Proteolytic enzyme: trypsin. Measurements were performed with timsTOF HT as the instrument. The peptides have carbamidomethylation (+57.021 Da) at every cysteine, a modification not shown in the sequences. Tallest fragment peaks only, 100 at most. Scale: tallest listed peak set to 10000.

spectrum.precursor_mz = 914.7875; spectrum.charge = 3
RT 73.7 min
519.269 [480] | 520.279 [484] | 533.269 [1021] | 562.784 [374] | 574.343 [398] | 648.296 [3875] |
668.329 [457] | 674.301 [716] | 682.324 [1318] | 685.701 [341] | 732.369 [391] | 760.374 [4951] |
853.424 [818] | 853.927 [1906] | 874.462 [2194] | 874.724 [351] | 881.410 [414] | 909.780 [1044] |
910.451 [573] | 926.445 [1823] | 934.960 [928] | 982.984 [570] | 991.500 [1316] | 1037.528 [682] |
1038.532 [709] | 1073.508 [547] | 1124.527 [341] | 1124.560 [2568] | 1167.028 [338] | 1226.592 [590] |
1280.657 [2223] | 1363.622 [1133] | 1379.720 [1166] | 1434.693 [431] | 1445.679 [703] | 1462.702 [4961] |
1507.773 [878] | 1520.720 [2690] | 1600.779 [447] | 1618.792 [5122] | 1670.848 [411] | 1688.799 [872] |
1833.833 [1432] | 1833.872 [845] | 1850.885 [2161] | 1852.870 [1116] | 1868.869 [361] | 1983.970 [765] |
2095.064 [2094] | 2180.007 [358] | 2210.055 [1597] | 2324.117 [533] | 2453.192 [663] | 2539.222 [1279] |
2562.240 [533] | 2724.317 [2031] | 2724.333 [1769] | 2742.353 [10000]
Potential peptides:
1. KIECINENAYQVGVSYLIDNQSGK (very high)
Formula: C118H188N32O41S
Calculated mass: 2741.3330 Da
Error: +2.8 ppm
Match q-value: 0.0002
Order not shown by the fragments: K1-A9, G23-K24
Assigned peaks: 533.269 y5 | 648.296 y6 | 874.462 y8 | 1037.528 y9 | 519.269 y9(2+) | 1124.560 y10 | 562.784 y10(2+) | 1280.657 y12 | 1379.720 y13 | 1507.773 y14 | 1670.848 y15 | 1363.622 b11 | 682.324 b11(2+) | 1462.702 b12 | 760.374 b13(2+) | 1618.792 b14 | 853.424 b15(2+) | 1868.869 b16 | 934.960 b16(2+) | 991.500 b17(2+) | 2095.064 b18 | 2210.055 b19 | 2324.117 b20 | 1226.592 b21(2+) | 2539.222 b22 | 1445.679 b12-NH3 | 1600.779 b14-H2O | 1688.799 b15-NH3 | 1850.885 b16-H2O | 926.445 b16-NH3(2+) | 982.984 b17-NH3(2+) | 2742.353 precursor | 1038.532 y9 isotope